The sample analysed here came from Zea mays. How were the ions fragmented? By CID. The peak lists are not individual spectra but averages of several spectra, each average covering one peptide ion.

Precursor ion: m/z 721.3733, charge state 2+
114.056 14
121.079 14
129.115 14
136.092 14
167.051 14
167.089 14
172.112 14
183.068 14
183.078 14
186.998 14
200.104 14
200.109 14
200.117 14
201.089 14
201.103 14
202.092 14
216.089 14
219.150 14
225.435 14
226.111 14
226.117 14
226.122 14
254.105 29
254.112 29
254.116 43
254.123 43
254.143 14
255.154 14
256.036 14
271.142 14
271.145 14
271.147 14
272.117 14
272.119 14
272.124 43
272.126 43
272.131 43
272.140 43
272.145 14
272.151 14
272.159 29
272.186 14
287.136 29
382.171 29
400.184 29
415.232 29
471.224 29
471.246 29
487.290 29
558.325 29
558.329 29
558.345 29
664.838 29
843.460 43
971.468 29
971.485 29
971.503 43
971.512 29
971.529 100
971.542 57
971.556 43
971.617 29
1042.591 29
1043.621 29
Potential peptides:
- (ac)-ASAQAPSSAAAPSRK	99%
Monoisotopic mass: 1440.7321 Da | Bonds covered: 7 of 14 | Order not shown by the fragments: P6-A10, P12-K15
Peaks accounted for: 114.056 is b1, 129.115 is imm R, 183.078 is b2-H2O, 201.089 is b2, 254.112 is b3-H2O, 254.116 is int(PSS-H2O), 271.142 is int(AQA), 272.124 is b3, 272.126 is int(PSS), 287.136 is int(SAQ), 382.171 is b4-H2O, 400.184 is b4, 471.224 is b5, 487.290 is y4, 558.329 is y5, 664.838 is y14++, 971.529 is y10, 1042.591 is y11